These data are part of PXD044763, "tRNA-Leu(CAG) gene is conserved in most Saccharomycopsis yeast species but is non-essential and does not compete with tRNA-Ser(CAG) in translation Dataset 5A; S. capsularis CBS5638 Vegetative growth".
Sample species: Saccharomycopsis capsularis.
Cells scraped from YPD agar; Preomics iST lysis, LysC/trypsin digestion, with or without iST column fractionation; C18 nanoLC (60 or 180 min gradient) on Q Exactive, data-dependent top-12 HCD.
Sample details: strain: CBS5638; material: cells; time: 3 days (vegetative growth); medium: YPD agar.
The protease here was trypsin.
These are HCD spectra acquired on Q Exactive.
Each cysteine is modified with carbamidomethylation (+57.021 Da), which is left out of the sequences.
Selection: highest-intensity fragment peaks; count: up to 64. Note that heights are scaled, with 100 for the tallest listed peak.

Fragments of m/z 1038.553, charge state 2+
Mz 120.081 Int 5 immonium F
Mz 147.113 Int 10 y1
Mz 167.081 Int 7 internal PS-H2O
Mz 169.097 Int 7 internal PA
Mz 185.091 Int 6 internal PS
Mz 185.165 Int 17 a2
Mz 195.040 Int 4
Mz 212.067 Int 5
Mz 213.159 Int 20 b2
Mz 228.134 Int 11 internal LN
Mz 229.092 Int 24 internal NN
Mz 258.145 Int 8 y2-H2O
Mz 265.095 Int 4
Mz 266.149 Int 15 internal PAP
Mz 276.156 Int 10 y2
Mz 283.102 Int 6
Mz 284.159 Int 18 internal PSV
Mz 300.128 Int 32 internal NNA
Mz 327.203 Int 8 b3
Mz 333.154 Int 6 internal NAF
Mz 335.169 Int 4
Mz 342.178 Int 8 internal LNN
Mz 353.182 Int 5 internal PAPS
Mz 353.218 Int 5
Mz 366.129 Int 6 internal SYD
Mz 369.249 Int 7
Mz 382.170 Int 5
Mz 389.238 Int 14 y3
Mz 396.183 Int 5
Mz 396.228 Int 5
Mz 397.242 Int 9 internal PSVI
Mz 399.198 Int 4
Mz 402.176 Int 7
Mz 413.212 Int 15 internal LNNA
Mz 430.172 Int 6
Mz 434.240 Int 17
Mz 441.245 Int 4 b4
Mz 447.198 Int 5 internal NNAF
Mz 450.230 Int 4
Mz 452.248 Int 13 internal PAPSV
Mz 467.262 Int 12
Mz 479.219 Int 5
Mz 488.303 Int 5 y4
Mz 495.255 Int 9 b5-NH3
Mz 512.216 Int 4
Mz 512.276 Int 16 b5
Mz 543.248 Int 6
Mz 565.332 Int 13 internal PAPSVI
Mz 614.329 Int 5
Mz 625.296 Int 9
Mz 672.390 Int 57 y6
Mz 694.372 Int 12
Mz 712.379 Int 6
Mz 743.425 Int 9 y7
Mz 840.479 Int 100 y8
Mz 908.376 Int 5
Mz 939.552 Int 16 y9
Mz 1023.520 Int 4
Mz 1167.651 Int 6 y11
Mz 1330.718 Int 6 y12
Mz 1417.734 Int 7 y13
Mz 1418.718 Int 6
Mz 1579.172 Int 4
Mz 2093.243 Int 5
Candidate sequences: {"VLNNAFSYDLVPAPSVIEK": 0.99}
Chemical formula: C96H150N22O29
Share of listed intensity explained: 75%
Protein match: Cytochrome c oxidase subunit 6, mitochondrial (DASC09_018970, A0AAV5QIE4)
Location: 65-83
Measured neutral mass: 2075.091 Da